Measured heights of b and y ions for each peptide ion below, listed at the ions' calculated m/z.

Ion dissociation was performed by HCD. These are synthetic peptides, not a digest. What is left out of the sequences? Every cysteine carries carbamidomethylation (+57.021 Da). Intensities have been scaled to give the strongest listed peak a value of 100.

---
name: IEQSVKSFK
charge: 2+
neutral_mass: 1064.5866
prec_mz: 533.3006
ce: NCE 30
mz_values: [147.113, 243.134, 294.181, 371.193, 381.213, 412.237, 476.759, 509.308, 608.377, 695.409, 772.420, 823.467, 952.510]
intensity_values: [79, 83, 12, 8, 25, 50, 88, 21, 17, 71, 12, 100, 62]
ann: ["y(1)", "b(2)", "y(2)", "b(3)", "y(3)", "y(7)^2", "y(8)^2", "y(4)", "y(5)", "y(6)", "b(7)", "y(7)", "y(8)"]

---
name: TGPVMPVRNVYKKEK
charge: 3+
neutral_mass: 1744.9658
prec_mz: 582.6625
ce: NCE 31
mz_values: [147.113, 159.076, 256.129, 276.155, 355.198, 404.250, 486.238, 532.345, 630.875, 695.409, 696.395, 745.929, 794.456, 822.966]
intensity_values: [11, 13, 5, 6, 5, 5, 4, 3, 92, 3, 100, 48, 53, 20]
ann: ["y(1)", "b(2)", "b(3)", "y(2)", "b(4)", "y(3)", "b(5)", "y(4)", "y(10)^2", "y(5)", "y(11)^2", "y(12)^2", "y(13)^2", "y(14)^2"]

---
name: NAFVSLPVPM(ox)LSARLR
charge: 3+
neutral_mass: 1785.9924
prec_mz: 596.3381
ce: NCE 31
mz_values: [175.119, 186.087, 288.203, 333.156, 432.224, 480.276, 519.256, 529.811, 578.337, 634.879, 678.395, 727.929, 801.463, 959.545, 1155.667]
intensity_values: [9, 32, 2, 73, 7, 22, 4, 2, 90, 17, 100, 63, 45, 5, 3]
ann: ["y(1)", "b(2)", "y(2)", "b(3)", "b(4)", "y(8)^2", "b(5)", "y(9)^2", "y(10)^2", "y(11)^2", "y(12)^2", "y(13)^2", "y(14)^2", "y(8)", "y(10)"]

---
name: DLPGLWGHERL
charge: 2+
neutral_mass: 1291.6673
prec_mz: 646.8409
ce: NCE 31
mz_values: [229.118, 288.203, 383.193, 399.206, 417.246, 455.748, 484.259, 532.785, 554.305, 589.327, 611.326, 797.405, 910.489, 967.511, 1064.564]
intensity_values: [5, 2, 4, 3, 3, 6, 6, 100, 4, 5, 29, 34, 6, 19, 31]
ann: ["b(2)", "y(2)", "b(4)", "y(6)^2", "y(3)", "y(7)^2", "y(8)^2", "y(9)^2", "y(4)", "y(10)^2", "y(5)", "y(6)", "y(7)", "y(8)", "y(9)"]

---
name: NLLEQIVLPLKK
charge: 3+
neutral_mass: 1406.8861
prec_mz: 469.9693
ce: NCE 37
mz_values: [147.113, 228.134, 243.176, 275.208, 299.718, 341.218, 388.292, 470.261, 485.345, 598.320, 598.429, 697.497, 711.404, 810.581, 938.640, 1067.682]
intensity_values: [9, 19, 7, 34, 2, 19, 9, 10, 100, 7, 35, 26, 4, 13, 5, 2]
ann: ["y(1)", "b(2)", "y(4)^2", "y(2)", "y(5)^2", "b(3)", "y(3)", "b(4)", "y(4)", "b(5)", "y(5)", "y(6)", "b(6)", "y(7)", "y(8)", "y(9)"]

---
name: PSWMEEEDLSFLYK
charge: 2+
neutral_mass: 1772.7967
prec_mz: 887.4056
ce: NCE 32
mz_values: [147.113, 185.092, 310.176, 371.171, 423.260, 502.212, 570.329, 631.254, 657.361, 770.445, 885.472, 1004.367, 1014.514, 1117.451, 1143.557, 1272.599, 1403.640, 1589.719, 1676.751]
intensity_values: [48, 73, 100, 91, 40, 21, 37, 14, 52, 33, 15, 16, 21, 13, 67, 75, 54, 11, 20]
ann: ["y(1)", "b(2)", "y(2)", "b(3)", "y(3)", "b(4)", "y(4)", "b(5)", "y(5)", "y(6)", "y(7)", "b(8)", "y(8)", "b(9)", "y(9)", "y(10)", "y(11)", "y(12)", "y(13)"]

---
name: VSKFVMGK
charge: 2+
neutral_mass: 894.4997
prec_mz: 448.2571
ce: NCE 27
mz_values: [147.113, 187.108, 204.134, 315.203, 335.175, 346.694, 355.207, 398.723, 434.243, 462.271, 561.340, 581.312, 692.380, 709.407, 749.401, 796.439]
intensity_values: [15, 25, 25, 5, 32, 11, 46, 93, 25, 11, 9, 89, 9, 59, 5, 100]
ann: ["y(1)", "b(2)", "y(2)", "b(3)", "y(3)", "b(6)^2", "y(6)^2", "y(7)^2", "y(4)", "b(4)", "b(5)", "y(5)", "b(6)", "y(6)", "b(7)", "y(7)"]

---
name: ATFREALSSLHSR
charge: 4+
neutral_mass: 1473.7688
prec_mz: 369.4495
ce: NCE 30
mz_values: [173.092, 175.119, 200.109, 238.634, 256.651, 262.151, 300.167, 303.156, 343.683, 385.879, 399.210, 434.902, 468.585, 476.262, 512.294, 578.315, 599.326, 605.304, 651.849, 686.358]
intensity_values: [12, 22, 45, 4, 13, 40, 12, 5, 18, 2, 100, 14, 9, 8, 30, 6, 41, 28, 4, 56]
ann: ["b(2)", "y(1)", "y(3)^2", "b(4)^2", "y(4)^2", "y(2)", "y(5)^2", "b(5)^2", "y(6)^2", "y(10)^3", "y(3)", "y(11)^3", "y(12)^3", "b(4)", "y(4)", "y(10)^2", "y(5)", "b(5)", "y(11)^2", "y(6)"]

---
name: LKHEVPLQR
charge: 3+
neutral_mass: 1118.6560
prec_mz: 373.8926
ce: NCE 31
mz_values: [175.119, 242.186, 254.648, 257.161, 303.178, 304.182, 379.245, 416.262, 439.746, 508.288, 513.314, 607.356, 612.383, 741.425]
intensity_values: [18, 4, 5, 29, 35, 8, 6, 43, 6, 15, 100, 4, 6, 5]
ann: ["y(1)", "b(2)", "b(4)^2", "y(4)^2", "y(2)", "b(5)^2", "b(3)", "y(3)", "y(7)^2", "b(4)", "y(4)", "b(5)", "y(5)", "y(6)"]

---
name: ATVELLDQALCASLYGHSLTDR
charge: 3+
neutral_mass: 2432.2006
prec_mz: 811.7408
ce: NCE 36
mz_values: [173.092, 175.119, 272.160, 290.146, 296.158, 391.194, 401.203, 504.278, 514.287, 574.788, 591.310, 610.307, 690.322, 728.369, 746.864, 782.383, 785.390, 903.926, 948.453, 960.468, 1061.537, 1148.569, 1219.607, 1379.637, 1492.721, 1563.758]
intensity_values: [40, 56, 9, 4, 5, 19, 37, 16, 6, 6, 57, 7, 23, 22, 24, 7, 99, 7, 92, 5, 35, 95, 70, 100, 35, 18]
ann: ["b(2)", "y(1)", "b(3)", "y(2)", "y(5)^2", "y(3)", "b(4)", "y(4)", "b(5)", "y(10)^2", "y(5)", "y(11)^2", "y(12)^2", "y(6)", "y(13)^2", "y(14)^2", "y(7)", "y(16)^2", "y(8)", "y(17)^2", "y(9)", "y(10)", "y(11)", "y(12)", "y(13)", "y(14)"]